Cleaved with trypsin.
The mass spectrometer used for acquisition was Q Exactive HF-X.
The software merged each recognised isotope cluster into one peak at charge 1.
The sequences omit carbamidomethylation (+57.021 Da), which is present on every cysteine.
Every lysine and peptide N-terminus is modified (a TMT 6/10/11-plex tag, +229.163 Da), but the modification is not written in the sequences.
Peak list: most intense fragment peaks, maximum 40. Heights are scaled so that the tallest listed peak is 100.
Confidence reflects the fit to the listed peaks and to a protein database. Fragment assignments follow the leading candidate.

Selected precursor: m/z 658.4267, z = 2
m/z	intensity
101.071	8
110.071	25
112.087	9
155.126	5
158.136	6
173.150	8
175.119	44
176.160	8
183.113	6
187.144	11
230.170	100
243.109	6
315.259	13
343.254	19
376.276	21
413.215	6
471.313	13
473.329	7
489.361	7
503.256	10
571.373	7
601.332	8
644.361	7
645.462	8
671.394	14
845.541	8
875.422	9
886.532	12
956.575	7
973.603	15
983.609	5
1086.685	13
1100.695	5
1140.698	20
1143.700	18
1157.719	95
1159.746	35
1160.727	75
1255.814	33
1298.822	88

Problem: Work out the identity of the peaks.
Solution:
175.119: y1 +R
645.462: y3 +IK
845.541: y5 +AE
973.603: y6 +Q
343.254: b1 +L
471.313: b2 +Q
671.394: b4 +AE
571.373: b6 2+ +IK
956.575: y6-NH3
315.259: a1
101.071: Q immonium
112.087: R-NH3 immonium
230.170: whole tag

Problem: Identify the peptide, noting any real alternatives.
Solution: LQAEIKR
How sure: 90%
Also possible: nothing close